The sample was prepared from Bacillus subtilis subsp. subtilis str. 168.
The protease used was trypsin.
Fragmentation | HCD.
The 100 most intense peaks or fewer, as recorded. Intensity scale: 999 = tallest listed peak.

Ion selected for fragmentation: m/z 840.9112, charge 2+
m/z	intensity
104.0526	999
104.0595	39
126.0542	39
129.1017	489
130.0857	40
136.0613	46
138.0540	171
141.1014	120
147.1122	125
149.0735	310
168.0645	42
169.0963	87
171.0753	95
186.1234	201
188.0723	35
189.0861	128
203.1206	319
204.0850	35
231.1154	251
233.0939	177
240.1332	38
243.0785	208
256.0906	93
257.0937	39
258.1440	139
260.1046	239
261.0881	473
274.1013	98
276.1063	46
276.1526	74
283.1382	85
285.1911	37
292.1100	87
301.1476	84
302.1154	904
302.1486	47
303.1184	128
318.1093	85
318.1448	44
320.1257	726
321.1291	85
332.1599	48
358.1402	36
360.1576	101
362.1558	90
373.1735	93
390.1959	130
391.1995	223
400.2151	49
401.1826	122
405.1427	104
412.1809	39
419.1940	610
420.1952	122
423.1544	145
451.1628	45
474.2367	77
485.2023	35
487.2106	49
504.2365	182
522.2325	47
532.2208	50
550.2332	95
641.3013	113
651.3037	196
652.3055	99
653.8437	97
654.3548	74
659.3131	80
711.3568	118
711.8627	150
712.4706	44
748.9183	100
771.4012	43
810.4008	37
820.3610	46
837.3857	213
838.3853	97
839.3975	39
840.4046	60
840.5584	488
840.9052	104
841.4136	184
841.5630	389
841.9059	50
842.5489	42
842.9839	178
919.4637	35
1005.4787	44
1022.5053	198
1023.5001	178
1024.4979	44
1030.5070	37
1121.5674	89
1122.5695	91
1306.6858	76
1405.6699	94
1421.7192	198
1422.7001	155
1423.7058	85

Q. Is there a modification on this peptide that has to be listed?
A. Yes, the following: acetylation on the N-terminus and oxidation on M1.

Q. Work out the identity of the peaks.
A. y1 +K (147.1122), y2 +E (276.1526), y3 +N (390.1959), y4 +N (504.2365), y5 +F (651.3037), y6 +W (837.3857), y6(2+) (419.1940), b2 +(+42.01)-M(+15.99)Q (318.1093), b8 (1030.5070), b11 +FNN (1405.6699), y1-H2O (129.1017), y1-NH3 (130.0857), y2-H2O (258.1440), y3-NH3 (373.1735), y4-NH3 (487.2106), y6-NH3 (820.3610), y7-H2O(2+) (474.2367), p(2+) (840.9052), int GKV (285.1911), imm. M (104.0526), y5+i (652.3055), y6+i (838.3853), p(2+)+i (841.4136)

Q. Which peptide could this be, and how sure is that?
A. (+42.01)-M(+15.99)QNGKVKWFNNEK (0.95)

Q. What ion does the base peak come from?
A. m/z 104.0526 is due to imm. M, that is, the immonium ion of methionine.

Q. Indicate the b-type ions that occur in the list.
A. b2, b8 and b11.

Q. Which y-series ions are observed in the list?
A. y1, y2, y3, y4, y5 and y6.